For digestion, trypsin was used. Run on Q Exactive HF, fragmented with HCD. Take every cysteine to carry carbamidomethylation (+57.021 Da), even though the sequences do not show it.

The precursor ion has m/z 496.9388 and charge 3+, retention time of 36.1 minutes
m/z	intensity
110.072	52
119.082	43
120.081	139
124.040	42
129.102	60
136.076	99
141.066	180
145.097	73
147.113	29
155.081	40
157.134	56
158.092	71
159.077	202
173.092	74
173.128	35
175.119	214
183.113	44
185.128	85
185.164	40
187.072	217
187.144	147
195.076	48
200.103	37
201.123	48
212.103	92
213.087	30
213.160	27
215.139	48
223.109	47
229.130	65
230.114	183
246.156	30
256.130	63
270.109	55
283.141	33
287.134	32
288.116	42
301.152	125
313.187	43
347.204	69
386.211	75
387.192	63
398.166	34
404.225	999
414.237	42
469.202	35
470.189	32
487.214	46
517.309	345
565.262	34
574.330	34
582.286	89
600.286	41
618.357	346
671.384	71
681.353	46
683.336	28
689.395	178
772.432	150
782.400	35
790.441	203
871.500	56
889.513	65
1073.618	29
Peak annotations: int(TA-CO) = 145.097, int(TA-H2O) = 155.081, int(AL-CO) = 157.134, y1-NH3 = 158.092, a2 = 159.077, int(TA) = 173.092, int(VT-CO) = 173.128, y1 = 175.119, int(VT-H2O) = 183.113, int(AL) = 185.128, int(LV-CO) = 185.164, b2 = 187.072, int(TL-CO) = 187.144, int(QA) = 200.103, int(VT) = 201.123, int(TQ-H2O) = 212.103, int(LV) = 213.160, int(TL) = 215.139, y2-NH3 = 229.130, int(TQ) = 230.114, y2 = 246.156, b3-H2O = 270.109, int(TQA-H2O) = 283.141, b3 = 288.116, int(TQA) = 301.152, int(QAL) = 313.187, y3 = 347.204, y4-H2O = 386.211, b4-H2O = 398.166, y4 = 404.225, int(TQAL) = 414.237, b5-H2O = 469.202, b5-NH3 = 470.189, b5 = 487.214, y5 = 517.309, b6-H2O = 582.286, y6 = 618.357, y7-H2O = 671.384, b7-H2O = 681.353, y7 = 689.395, y8-H2O = 772.432, b8-H2O = 782.400, y8 = 790.441, y9-H2O = 871.500, y9 = 889.513
Interpretation: GETQALVTATLGTAR, 0.99
Matched intensity: 82%; Backbone bonds with an ion: 12 of 14